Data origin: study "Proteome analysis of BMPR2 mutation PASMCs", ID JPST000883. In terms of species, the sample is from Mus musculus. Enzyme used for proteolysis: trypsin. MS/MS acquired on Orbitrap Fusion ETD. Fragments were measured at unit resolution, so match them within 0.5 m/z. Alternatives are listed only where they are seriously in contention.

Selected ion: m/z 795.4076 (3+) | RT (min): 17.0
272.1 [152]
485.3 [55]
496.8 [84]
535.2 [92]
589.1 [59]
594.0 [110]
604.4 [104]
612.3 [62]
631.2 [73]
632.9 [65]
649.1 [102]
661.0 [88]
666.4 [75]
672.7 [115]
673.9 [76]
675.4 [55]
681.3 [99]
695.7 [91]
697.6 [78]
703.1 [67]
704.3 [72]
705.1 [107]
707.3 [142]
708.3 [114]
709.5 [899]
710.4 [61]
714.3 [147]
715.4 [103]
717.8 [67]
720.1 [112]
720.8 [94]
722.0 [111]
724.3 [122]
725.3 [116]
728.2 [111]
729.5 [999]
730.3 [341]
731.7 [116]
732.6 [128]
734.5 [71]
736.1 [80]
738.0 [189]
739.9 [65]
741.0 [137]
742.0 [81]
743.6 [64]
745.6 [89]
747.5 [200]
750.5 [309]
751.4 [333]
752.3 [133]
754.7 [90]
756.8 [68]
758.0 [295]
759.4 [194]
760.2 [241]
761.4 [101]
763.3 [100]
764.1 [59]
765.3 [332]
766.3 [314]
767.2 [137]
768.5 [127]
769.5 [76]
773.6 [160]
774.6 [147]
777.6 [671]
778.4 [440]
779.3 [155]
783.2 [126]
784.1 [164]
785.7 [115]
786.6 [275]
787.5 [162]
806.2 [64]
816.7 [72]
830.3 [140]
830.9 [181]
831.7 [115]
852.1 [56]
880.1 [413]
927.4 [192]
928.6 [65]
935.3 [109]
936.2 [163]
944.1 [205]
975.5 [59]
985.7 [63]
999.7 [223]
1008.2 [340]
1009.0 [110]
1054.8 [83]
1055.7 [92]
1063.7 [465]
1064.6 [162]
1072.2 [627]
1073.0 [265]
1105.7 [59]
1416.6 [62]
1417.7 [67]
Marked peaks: y12++ (729.5) | y18++ (1072.2) | y15++ (880.1) | y17++ (1008.2) | y19+++ (758.0) | y16++ (944.1) | b8 (927.4) | y6-H2O (714.3) | b6-H2O (707.3) | y14++ (830.3) | y10++ (604.4) | b13++ (745.6) | y11++ (661.0) | y8++ (496.8) | b11++ (632.9) | b8 13C (928.6) | b19++ (1105.7) | y8-NH3 (975.5) | y5 (675.4)
Sequence: LKQQQVSDHISQPYGSEQRR
Reliability: very strong
Mods: none
Elemental formula: C100H162N34O34
Cleavages seen: 14 of 19
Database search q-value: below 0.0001
Protein: Interleukin-6 receptor subunit beta (Il6st, Q00560)
Location: 846-865
Organism: Mus musculus
Order not fixed by the main ion series: S7-D8, Y14-G15, S16-R19